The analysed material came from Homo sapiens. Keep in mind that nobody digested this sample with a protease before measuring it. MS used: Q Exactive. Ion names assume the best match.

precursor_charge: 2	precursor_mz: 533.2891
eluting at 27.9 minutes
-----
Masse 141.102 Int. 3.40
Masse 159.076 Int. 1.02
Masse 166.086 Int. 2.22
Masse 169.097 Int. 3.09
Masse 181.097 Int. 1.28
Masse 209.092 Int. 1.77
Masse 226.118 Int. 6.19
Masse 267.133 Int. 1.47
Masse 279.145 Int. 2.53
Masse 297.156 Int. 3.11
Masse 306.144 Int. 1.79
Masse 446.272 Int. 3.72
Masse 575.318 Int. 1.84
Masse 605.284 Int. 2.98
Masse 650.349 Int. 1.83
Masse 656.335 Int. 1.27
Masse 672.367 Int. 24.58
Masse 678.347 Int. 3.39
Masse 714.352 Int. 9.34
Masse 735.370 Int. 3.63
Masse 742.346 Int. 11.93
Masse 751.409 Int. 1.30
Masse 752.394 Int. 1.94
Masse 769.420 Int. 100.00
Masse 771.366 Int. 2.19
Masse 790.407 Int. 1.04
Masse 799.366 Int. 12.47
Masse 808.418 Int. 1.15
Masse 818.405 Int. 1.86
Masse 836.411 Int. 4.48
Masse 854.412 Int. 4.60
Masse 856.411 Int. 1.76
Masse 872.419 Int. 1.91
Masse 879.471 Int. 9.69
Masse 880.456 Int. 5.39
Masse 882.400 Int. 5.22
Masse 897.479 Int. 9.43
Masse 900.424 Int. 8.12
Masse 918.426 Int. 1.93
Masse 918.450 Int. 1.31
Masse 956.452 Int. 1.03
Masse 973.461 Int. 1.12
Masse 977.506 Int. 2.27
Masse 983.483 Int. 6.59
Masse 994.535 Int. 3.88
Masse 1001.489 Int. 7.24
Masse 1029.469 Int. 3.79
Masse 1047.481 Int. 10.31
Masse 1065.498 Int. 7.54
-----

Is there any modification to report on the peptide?
The answer is no.

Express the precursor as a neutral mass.
From (m/z − 1.00728) × 2 we get 1064.564 Da.

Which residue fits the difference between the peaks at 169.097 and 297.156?
The distance between the peaks is 128.059, which fits the residue mass of glutamine (Q), 128.059.

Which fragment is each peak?
* 446.272 = y4
* 575.318 = y5 +E
* 672.367 = y6 +P
* 769.420 = y7 +P
* 897.479 = y8 +Q
* 994.535 = y9 +P
* 169.097 = b2 +AP
* 297.156 = b3 +Q
* 751.409 = y7-H2O
* 752.394 = y7-NH3
* 879.471 = y8-H2O
* 880.456 = y8-NH3
* 977.506 = y9-NH3
* 279.145 = b3-H2O
* 141.102 = a2
* 226.118 = PQ internal

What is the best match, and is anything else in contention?
APQPPEGRTL
Posterior probability: 0.99
Not ruled out: nothing close

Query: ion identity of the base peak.
The m/z 769.420 peak is y7, meaning the last 7 residues (PPEGRTL), charge 1+.

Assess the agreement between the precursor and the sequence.
Theoretical m/z = 533.2880, thus error = +2.1 ppm.

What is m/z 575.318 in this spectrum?
The ion at m/z 575.318 is y5, corresponding to the last 5 residues (EGRTL), charge 1+.

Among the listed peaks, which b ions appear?
b2 and b3.